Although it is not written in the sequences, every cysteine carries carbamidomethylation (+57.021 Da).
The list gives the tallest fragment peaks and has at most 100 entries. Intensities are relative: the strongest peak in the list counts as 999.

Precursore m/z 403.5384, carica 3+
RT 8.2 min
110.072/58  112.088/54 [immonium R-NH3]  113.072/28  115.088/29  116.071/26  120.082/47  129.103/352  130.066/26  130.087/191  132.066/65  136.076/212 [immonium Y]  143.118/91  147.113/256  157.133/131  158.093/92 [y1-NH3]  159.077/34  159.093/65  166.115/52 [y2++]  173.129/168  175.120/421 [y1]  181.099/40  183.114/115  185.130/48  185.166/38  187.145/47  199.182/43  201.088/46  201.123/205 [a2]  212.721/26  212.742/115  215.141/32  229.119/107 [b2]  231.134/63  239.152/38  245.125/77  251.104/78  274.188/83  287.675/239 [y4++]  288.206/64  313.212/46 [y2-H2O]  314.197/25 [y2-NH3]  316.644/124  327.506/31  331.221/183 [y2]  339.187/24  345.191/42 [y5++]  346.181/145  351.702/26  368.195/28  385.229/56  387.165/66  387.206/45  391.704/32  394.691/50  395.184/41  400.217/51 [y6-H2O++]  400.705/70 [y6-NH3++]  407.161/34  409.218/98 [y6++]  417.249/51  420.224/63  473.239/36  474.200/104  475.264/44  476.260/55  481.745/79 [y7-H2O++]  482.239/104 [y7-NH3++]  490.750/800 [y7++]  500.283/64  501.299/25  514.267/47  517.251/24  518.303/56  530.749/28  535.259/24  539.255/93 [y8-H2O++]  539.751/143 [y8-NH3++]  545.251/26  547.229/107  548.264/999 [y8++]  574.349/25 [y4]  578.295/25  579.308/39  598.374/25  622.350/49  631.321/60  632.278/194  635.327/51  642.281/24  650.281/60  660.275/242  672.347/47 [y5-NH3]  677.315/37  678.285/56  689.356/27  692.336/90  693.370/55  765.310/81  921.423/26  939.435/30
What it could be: {"LDYQDKDRR": 0.99}
PTMs: none
Elemental formula: C50H81N17O18
Calculated monoisotopic mass: 1207.5945 Da
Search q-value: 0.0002
Protein's organism: Danio rerio
Neutral mass: 1207.593 Da
Stretches of unproven order: K6-D7

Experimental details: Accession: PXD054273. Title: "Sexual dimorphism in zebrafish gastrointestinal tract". The sample material stems from Danio rerio. Recorded for this sample: material: gastrointestinal tract. enzyme=trypsin. Fragmentation by HCD; spectra measured on Q Exactive HF.